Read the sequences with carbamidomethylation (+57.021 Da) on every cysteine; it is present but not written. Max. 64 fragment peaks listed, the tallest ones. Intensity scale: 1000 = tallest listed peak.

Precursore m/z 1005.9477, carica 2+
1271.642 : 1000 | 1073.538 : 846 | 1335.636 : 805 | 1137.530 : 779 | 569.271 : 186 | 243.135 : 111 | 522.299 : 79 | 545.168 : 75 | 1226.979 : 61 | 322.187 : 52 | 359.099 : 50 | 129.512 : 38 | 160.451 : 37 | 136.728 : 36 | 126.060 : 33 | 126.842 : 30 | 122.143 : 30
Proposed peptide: LEGCDTPTPGNM[Oxidation]AESLFR, probability 90%
PTMs: oxidation on M12 | Theoretical neutral mass: 2009.8823 Da | Explained intensity: 91% | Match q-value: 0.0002 | Protein: 27 kDa hemolymph protein-like (LOC113502735, A0A7E5WJ87) | Protein positions: 196-213 | Taxon: Trichoplusia ni | Stretches of unproven order: L1-E2, G3-T6, P7-T8, P9-E14, S15-L16, F17-R18
Assignments: y2 (322.187), y4 (522.299), y10 (1137.530), y10(2+) (569.271), y12 (1335.636), b2 (243.135), y10-64 (1073.538), y12-64 (1271.642)

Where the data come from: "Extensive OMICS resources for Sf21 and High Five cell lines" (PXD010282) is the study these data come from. Species in the dataset: Spodoptera frugiperda and Trichoplusia ni. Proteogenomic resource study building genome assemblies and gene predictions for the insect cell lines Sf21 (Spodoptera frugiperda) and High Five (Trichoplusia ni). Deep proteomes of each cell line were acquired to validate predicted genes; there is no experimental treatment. The sample: strain: High Five; material: cells; extract: tryptic peptides, high pH reversed-phase prefractionated; method: MaxQuant Andromeda peak list, HCD FTMS. The sample was digested using trypsin. The peak lists were processed by MaxQuant, which moves fragments of known charge to their 1+ m/z.